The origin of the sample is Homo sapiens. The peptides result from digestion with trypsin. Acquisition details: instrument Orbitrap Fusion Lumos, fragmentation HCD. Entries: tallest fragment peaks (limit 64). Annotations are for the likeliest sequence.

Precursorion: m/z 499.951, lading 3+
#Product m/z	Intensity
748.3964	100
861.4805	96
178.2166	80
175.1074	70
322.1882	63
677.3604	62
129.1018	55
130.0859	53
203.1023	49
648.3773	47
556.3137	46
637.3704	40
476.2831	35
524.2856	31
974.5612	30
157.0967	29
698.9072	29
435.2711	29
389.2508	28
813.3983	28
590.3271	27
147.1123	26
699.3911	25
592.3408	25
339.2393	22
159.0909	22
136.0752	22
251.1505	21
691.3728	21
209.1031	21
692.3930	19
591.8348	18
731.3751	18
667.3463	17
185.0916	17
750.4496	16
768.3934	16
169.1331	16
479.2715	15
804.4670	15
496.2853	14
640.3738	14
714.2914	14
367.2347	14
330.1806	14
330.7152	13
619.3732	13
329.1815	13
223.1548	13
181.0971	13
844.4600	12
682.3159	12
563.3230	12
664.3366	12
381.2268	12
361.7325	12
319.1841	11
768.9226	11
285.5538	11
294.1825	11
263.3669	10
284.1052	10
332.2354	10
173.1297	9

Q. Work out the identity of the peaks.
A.
m/z 147.1123: y1 +K
m/z 389.2508: y2 +K(gg)
m/z 476.2831: y3 +S
m/z 590.3271: y4 +N
m/z 677.3604: y5 +S
m/z 748.3964: y6 +A
m/z 861.4805: y7 +I
m/z 974.5612: y8 +I
m/z 556.3137: y9++ +H
m/z 591.8348: y10++ +A
m/z 648.3773: y11++ +L
m/z 698.9072: y12++ +T
m/z 203.1023: b2 +TT
m/z 524.2856: b5 +LAH
m/z 637.3704: b6 +I
m/z 319.1841: b6++
m/z 750.4496: b7 +I
m/z 129.1018: y1-H2O
m/z 130.0859: y1-NH3
m/z 330.1806: y5-H2O++
m/z 731.3751: y6-NH3
m/z 844.4600: y7-NH3
m/z 479.2715: y8-NH3++
m/z 185.0916: b2-H2O
m/z 175.1074: a2
m/z 496.2853: a5
m/z 209.1031: internal AH
m/z 223.1548: internal HI-CO
m/z 251.1505: internal HI
m/z 322.1882: internal LAH
m/z 435.2711: internal LAHI
m/z 592.3408: y10++ M+1

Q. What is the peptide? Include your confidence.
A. TTLAHIIASNSK(gg)K
Est. probability: 99%
Alternatives: -

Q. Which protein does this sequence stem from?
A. ATPase WRNIP1 (WRNIP1, Q96S55), residues 275 to 287.

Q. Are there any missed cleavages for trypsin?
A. None were missed.

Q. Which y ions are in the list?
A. y1, y2, y3, y4, y5, y6, y7, y8, y9, y10, y11 and y12.